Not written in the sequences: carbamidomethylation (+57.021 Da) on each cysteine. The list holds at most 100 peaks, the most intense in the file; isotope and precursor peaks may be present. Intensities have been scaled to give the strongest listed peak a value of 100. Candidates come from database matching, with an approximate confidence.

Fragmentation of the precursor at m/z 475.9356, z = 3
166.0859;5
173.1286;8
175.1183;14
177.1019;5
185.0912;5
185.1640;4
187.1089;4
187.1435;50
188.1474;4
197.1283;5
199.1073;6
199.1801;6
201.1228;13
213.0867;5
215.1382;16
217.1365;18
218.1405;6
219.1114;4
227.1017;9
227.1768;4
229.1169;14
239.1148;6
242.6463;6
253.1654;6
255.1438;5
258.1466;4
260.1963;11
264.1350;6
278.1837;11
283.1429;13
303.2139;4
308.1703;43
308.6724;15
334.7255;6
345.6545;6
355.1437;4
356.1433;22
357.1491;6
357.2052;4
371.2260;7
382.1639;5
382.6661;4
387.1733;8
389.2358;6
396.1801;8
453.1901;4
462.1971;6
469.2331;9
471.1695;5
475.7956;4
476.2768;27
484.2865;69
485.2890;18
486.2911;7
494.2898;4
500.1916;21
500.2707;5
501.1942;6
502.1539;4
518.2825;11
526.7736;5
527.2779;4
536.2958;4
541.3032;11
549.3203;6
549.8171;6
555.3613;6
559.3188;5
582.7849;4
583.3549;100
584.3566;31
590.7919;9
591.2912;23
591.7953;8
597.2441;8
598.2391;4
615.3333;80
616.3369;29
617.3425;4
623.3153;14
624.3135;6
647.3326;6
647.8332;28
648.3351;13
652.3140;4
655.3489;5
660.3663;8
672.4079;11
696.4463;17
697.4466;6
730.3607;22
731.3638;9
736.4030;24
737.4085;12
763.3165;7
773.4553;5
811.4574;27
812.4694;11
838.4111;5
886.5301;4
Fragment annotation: 583.3549 b5, 615.3333 y5, 484.2865 b4, 308.1703 y5²⁺, 584.3566 b5 M+1, 616.3369 y5 M+1, 811.4574 b7, 356.1433 internal PEE, 730.3607 y6, 485.2890 b4 M+1, 696.4463 b6, 308.6724 y5²⁺ M+1, 518.2825 y4, 260.1963 y2, 731.3638 y6 M+1, 371.2260 y3-H2O, 486.2911 b4 M+2, 253.1654 b2-NH3, 242.6463 b4²⁺, 389.2358 y3, 357.1491 internal PEE M+1, 555.3613 a5, 697.4466 b6 M+1, 471.1695 internal DPEE, 500.2707 y4-H2O, 617.3425 y5 M+2
Leading candidate: LRVDVLDPEELK [near certain]
Chemical formula: C63H108N16O21
Precursor error: -1.8 ppm
Explained intensity: 47%
Bond coverage: 7 of 11
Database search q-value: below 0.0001
Precursor neutral mass: 1424.785 Da

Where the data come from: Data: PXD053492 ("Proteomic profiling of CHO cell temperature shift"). Sample source (organism): Cricetulus griseus. Sample conditions: strain: CHO-K1 (monoclonal antibody producing); material: cells; medium: SFM-II; treatment: temperature shift to 31 °C. Proteins were digested with trypsin. Setup: Orbitrap Eclipse, HCD.